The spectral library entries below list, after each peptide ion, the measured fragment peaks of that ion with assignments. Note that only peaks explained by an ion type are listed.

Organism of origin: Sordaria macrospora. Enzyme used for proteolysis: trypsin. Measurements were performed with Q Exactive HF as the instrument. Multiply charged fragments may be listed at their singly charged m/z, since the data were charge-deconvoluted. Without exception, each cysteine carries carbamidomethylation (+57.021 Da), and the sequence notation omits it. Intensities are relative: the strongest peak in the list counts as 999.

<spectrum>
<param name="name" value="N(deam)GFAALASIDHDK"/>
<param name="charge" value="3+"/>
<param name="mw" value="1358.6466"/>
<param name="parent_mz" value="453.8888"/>
<mz_values>110.07 115.09 120.08 129.10 130.09 143.08 145.06 147.11 157.13 173.06 173.13 177.10 183.11 185.13 191.12 201.12 205.10 219.11 253.09 256.17 262.14 290.15 302.11 320.12 347.17 363.17 368.12 391.16 399.20 462.20 514.23 627.31 696.33 714.34 767.37 785.38 898.46 969.50 1040.54</mz_values>
<intensity_values>80 77 999 121 52 86 150 95 296 104 175 112 56 159 112 69 53 130 133 135 72 90 53 55 37 54 53 57 251 120 205 109 48 483 76 579 182 85 36</intensity_values>
<annotation>"H immonium" "int(AA-CO)" "F immonium" "y1-H2O" "y1-NH3" "int(AA)" "a2" "y1" "int(AL-CO)" "b2" "int(SI-CO)" "int(GF-CO)" "int(SI-H2O)" "int(AL)" "int(FA-CO)" "int(SI)" "int(GF)" "int(FA)" "int(DH)" "int(AAL)" "y2" "int(FAA)" "b3-H2O" "b3" "int(GFAA)" "a4" "int(DHD)" "b4" "y3" "b5" "y4" "y5" "y6-H2O" "y6" "y7-H2O" "y7" "y8" "y9" "y10"</annotation>
</spectrum>
Certainty: 0.98

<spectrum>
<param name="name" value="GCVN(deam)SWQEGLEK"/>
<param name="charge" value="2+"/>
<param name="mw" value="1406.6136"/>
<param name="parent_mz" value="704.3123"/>
<mz_values>101.07 129.10 130.09 147.11 159.09 187.07 190.06 203.07 215.10 218.06 258.14 276.15 302.14 317.13 389.24 446.26 575.31 686.34 889.44 976.48 1091.50 1190.57</mz_values>
<intensity_values>102 192 65 125 65 56 191 36 41 999 95 83 46 98 47 294 275 120 202 349 609 308</intensity_values>
<annotation>"Q immonium" "y1-H2O" "y1-NH3" "y1" "W immonium" "int(EG)" "a2" "int(N(deam)S)" "int(VN(deam))" "b2" "y2-H2O" "y2" "int(VN(deam)S)" "b3" "y3" "y4" "y5" "y6-NH3" "y7" "y8" "y9" "y10"</annotation>
</spectrum>
Certainty: 0.99